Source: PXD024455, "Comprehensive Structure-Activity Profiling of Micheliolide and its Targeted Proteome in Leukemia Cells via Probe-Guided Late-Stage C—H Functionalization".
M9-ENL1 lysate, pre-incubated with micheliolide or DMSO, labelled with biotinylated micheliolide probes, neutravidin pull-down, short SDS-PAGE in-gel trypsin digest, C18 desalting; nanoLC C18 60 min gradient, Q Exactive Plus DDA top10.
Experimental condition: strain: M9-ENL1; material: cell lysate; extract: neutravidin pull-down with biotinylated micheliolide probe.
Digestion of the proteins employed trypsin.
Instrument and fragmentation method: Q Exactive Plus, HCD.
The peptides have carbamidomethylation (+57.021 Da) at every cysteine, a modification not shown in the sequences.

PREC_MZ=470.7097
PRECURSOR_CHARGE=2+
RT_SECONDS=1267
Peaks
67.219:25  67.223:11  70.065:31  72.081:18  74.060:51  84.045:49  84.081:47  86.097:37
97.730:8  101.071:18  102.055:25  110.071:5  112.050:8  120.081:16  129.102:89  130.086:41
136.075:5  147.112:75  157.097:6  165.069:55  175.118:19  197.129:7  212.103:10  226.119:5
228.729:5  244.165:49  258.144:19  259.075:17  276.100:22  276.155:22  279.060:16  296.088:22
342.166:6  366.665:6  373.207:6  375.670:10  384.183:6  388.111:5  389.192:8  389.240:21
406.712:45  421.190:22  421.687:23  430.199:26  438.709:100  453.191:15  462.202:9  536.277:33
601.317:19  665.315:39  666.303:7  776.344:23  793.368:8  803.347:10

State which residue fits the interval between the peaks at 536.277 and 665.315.
The residue matching the gap of 129.038 is glutamate (E), residue mass 129.043.

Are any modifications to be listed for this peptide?
Yes, the following: oxidation on M1 and oxidation on M4.

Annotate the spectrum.
* 147.112 = y1 +K
* 276.155 = y2 +E
* 389.240 = y3 +L
* 536.277 = y4 +M[+15.9949]
* 665.315 = y5 +E
* 793.368 = y6 +Q
* 276.100 = b2 +M[+15.9949]Q
* 129.102 = y1-H2O
* 130.086 = y1-NH3
* 258.144 = y2-H2O
* 601.317 = y5-CH4SO
* 776.344 = y6-NH3
* 212.103 = b2-CH4SO
* 259.075 = b2-NH3
* 438.709 = prec-CH4SO^2
* 84.045 = immonium E-H2O
* 84.081 = immonium K-NH3
* 86.097 = immonium L/I
* 101.071 = immonium Q
* 102.055 = immonium E

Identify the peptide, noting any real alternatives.
M[+15.9949]QEM[+15.9949]LEK
Estimated probability: 99%

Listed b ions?
b2.

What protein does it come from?
Septin-1 (SEPTIN1, Q8WYJ6), residues 348 to 354.